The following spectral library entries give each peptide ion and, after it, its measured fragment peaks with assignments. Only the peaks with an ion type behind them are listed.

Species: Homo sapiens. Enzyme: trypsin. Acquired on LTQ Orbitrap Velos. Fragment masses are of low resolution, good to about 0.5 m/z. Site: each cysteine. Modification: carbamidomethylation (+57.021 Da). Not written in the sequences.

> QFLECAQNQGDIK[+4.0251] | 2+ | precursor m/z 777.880
264.15:4.1 <y2+>
276.04:1.4 <b2+>
372.10:3.4 <b3-NH3+>
379.21:1.5 <y3+>
389.15:4.2 <b3+>
436.18:4.7 <y4+>
500.21:2.7 <b4-H2O+>
501.16:5.9 <b4-NH3+>
518.17:3.5 <b4+>
519.21:3.6 <y9++>
547.16:5.8 <y5-NH3+>
564.25:4.5 <y5+>
583.75:5.0 <y10++>
640.40:6.0 <y11++>
678.28:15.8 <y6+ or b5+>
732.27:4.2 <b6-NH3+>
749.29:5.4 <b6+>
768.85:100.0 <p-H2O++>
806.33:8.5 <y7+>
807.32:2.3 <y7+ M+1>
877.34:15.5 <y8+ or b7+>
974.35:2.1 <b8-NH3+>
991.33:1.9 <b8+>
1020.39:2.1 <y9-NH3+>
1037.37:18.6 <y9+>
1038.38:6.2 <y9+ M+1>
1102.30:5.2 <b9-NH3+>
1103.25:2.2 <b9-NH3+ M+1>
1119.44:2.0 <b9+>
1166.38:10.7 <y10+>
1167.33:3.0 <y10+ M+1>
1273.34:6.3 <b11-H2O+>
1274.34:6.9 <b11-NH3+>
1275.32:1.5 <b11-NH3+ M+1>
1279.45:6.3 <y11+>
1280.40:2.8 <y11+ M+1>
1291.33:5.7 <b11+>
1292.39:2.5 <b11+ M+1>
1387.47:2.6 <b12-NH3+>
1388.43:1.5 <b12-NH3+ M+1>
1404.44:3.3 <b12+>
1405.38:1.6 <b12+ M+1>
Estimated confidence: 99%

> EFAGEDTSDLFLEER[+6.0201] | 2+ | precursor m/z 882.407
310.10:18.5 <y2+>
439.15:39.9 <y3+>
516.24:13.3 <b5-H2O+>
552.24:66.6 <y4+>
699.32:100.0 <y5+>
732.22:40.9 <b7-H2O+>
735.28:28.3 <y13-H2O++>
744.11:69.4 <y13++>
812.32:38.5 <y6+>
927.37:46.1 <y7+>
952.28:16.6 <b9+>
1014.40:81.0 <y8+>
1047.28:38.3 <b10-H2O+>
1065.19:32.3 <b10+>
1115.41:51.3 <y9+>
1212.33:36.6 <b11+>
1230.42:99.1 <y10+>
1307.43:16.6 <b12-H2O+>
1359.42:16.3 <y11+>
1416.42:38.7 <y12+>
1487.57:20.0 <y13+>
Estimated confidence: 99%

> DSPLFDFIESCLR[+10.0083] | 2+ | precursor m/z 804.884
298.21:1.8 <y2+>
385.22:1.5 <a4+>
395.21:1.5 <b4-H2O+>
413.24:4.2 <b4+>
458.27:6.9 <y3+>
542.31:4.9 <b5-H2O+>
545.32:22.0 <y4+>
546.32:1.9 <y4+ M+1>
560.31:7.9 <b5+>
561.31:1.9 <b5+ M+1>
674.37:23.9 <y5+>
675.36:7.2 <b6+>
695.02:9.2 <y11-H2O++>
704.00:100.0 <y11++>
787.44:23.8 <y6+>
788.54:6.2 <y6+ M+1>
934.50:15.1 <y7+>
935.49:16.1 <b8+>
936.53:6.1 <b8+ M+1>
1049.52:28.4 <y8+>
1050.54:9.1 <y8+ M+1>
1064.45:14.4 <b9+>
1065.52:6.3 <b9+ M+1>
1151.52:5.2 <b10+>
1196.57:17.2 <y9+>
1197.56:5.9 <y9+ M+1>
1424.58:2.8 <b12+>
1425.62:1.8 <b12+ M+1>
Estimated confidence: 99%

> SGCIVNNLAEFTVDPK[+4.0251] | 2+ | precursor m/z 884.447
363.14:15.9 <y3+>
517.19:18.0 <b5+>
563.30:28.3 <y5+>
564.30:12.9 <y5+ M+1>
710.38:37.9 <y6+>
728.36:29.3 <b7-NH3+>
875.58:100.0 <p-H2O++>
1023.43:25.5 <y9+>
1058.39:25.0 <b10+>
1137.50:24.5 <y10+>
1251.49:51.2 <y11+>
1350.57:29.8 <y12+>
1351.57:29.1 <y12+ M+1>
1387.47:16.5 <b13-H2O+>
1388.47:20.8 <b13-NH3+>
1405.48:18.0 <b13+>
1406.51:15.2 <b13+ M+1>
1520.49:47.7 <b14+>
1521.48:45.4 <b14+ M+1>
Estimated confidence: 99%

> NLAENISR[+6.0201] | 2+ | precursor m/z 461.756
181.04:3.8 <y1+>
200.06:22.8 <a2+>
211.03:2.2 <b2-NH3+>
228.05:26.2 <b2+>
268.10:5.9 <y2+>
282.08:2.4 <b3-NH3+>
299.08:12.2 <b3+>
348.26:2.2 <y6++>
452.95:60.6 <p-H2O++>
495.23:8.5 <y4+>
524.23:3.3 <b5-H2O+>
624.25:29.1 <y5+>
625.30:2.5 <y5+ M+1>
638.19:2.6 <b6-NH3+>
655.25:3.4 <b6+>
695.27:100.0 <y6+>
696.26:6.8 <y6+ M+1>
Estimated confidence: 98%

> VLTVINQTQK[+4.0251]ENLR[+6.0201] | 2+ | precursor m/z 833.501
296.09:18.8 <b3-H2O+>
314.12:10.0 <b3+>
395.17:18.4 <b4-H2O+>
408.18:17.6 <y3+>
413.17:9.7 <b4+>
508.28:6.7 <b5-H2O+>
526.26:7.3 <b5+>
537.22:29.0 <y4+>
538.20:7.0 <y4+ M+1>
669.33:31.3 <y5+>
676.66:28.9 <y11++>
718.53:22.5 <y12-H2O++>
727.51:93.4 <y12++>
824.15:68.3 <p-H2O++>
898.41:45.5 <y7+>
899.41:13.3 <y7+ M+1>
1008.47:5.6 <y8-H2O+>
1009.41:9.0 <y8-NH3+>
1026.43:32.1 <y8+>
1027.40:12.0 <y8+ M+1>
1122.45:7.3 <y9-H2O+>
1123.43:23.7 <y9-NH3+>
1124.40:9.6 <y9-NH3+ M+1>
1140.45:100.0 <y9+>
1141.44:43.1 <y9+ M+1>
1236.48:12.2 <y10-NH3+>
1237.60:5.3 <y10-NH3+ M+1>
1253.53:41.4 <y10+>
1254.52:21.3 <y10+ M+1>
1258.55:8.3 <b11+>
1259.59:5.2 <b11+ M+1>
1453.63:9.3 <y12+>
1454.69:5.0 <y12+ M+1>
Estimated confidence: 99%